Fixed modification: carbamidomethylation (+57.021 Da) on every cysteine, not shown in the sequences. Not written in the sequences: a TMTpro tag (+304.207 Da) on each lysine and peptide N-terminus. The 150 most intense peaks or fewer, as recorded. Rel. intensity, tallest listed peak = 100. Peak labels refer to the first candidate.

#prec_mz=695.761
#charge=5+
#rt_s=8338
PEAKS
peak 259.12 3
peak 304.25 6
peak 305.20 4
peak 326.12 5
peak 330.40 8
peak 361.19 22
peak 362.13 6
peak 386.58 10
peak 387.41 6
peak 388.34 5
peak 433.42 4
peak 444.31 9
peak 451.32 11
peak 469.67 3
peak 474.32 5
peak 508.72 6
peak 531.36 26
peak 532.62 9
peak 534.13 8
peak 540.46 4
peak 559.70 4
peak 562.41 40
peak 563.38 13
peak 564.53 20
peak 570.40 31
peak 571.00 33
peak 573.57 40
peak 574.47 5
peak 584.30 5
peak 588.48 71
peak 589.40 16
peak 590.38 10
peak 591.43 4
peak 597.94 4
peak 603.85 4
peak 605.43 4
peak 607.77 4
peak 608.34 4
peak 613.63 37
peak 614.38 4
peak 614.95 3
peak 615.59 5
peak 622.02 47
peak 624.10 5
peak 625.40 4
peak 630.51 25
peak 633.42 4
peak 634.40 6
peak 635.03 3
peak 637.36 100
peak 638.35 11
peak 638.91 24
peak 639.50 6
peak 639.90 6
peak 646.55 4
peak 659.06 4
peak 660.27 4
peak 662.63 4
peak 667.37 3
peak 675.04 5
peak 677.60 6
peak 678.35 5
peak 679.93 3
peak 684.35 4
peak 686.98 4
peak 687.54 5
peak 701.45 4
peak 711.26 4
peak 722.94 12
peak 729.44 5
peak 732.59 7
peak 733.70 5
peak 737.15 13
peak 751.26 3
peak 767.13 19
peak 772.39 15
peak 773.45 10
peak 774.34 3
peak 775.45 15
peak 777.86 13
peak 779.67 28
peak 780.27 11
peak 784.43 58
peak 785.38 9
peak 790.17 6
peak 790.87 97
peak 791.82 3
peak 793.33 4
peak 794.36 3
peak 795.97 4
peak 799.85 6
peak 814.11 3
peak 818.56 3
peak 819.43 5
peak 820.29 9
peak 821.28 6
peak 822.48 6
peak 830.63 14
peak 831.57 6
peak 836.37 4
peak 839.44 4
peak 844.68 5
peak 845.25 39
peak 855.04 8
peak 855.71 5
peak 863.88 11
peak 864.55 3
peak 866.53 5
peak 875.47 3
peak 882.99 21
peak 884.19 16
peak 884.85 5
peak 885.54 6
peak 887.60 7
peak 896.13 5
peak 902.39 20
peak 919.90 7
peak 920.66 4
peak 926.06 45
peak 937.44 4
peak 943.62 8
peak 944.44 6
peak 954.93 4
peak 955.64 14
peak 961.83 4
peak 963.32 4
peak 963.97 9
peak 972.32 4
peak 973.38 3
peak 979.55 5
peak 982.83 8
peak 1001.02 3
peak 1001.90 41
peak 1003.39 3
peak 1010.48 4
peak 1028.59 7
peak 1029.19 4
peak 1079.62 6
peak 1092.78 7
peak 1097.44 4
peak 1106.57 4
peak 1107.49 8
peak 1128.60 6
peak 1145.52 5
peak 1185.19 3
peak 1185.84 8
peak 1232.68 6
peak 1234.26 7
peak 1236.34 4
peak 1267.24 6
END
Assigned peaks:
y2 +ER: 304.25
y3 +G: 361.19
y4 +L: 474.32
y5 +G: 531.36
y6 +G: 588.48
y8 +EL: 830.63
y9 +L: 943.62
y10 +Y: 1106.57
y18+++: 777.86
y20+++ +EE: 863.88
b2 +EQ: 562.41
b4 +PL: 772.39
b5 +D: 887.60
b7++ +EE: 573.57
b9++ +MK: 855.04
y3 M+1: 362.13
b2 M+1: 563.38
y6 M+1: 589.40
b4 M+1: 773.45
y8 M+1: 831.57
y9 M+1: 944.44
Plausible peptides:
1. EQPLDEEMKEAFQNAYLELGGLGER	99%
Modifications: only the fixed ones
Elemental formula: C140[13C]14H242N34[15N]4O50S
Explained intensity: 21%
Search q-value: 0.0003
Protein match: Sodium/potassium-transporting ATPase subunit alpha-3 (Atp1a3, Q6PIC6)
Position in protein: 517-541
Organism: Mus musculus

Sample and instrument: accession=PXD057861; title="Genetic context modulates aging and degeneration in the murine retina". Sample source (organism): Mus musculus. Half retinas extracted in methanol:acetonitrile:water, protein pellets resolubilized, reduced, alkylated, trypsin digested, C18 cleaned, TMTpro 16-plex labelled with pooled carrier; nanoLC 180 min on Orbitrap Eclipse with FAIMS, SPS MS3 real-time search, positive mode. Sample details: material: retina; mixed conditions: nine mouse strains at 4, 12 and 18 months, both sexes, plus pooled carrier channel. Proteins were cut into peptides with trypsin. These are CID spectra acquired on Orbitrap Eclipse. MS2 resolution: low (0.5 m/z tolerance).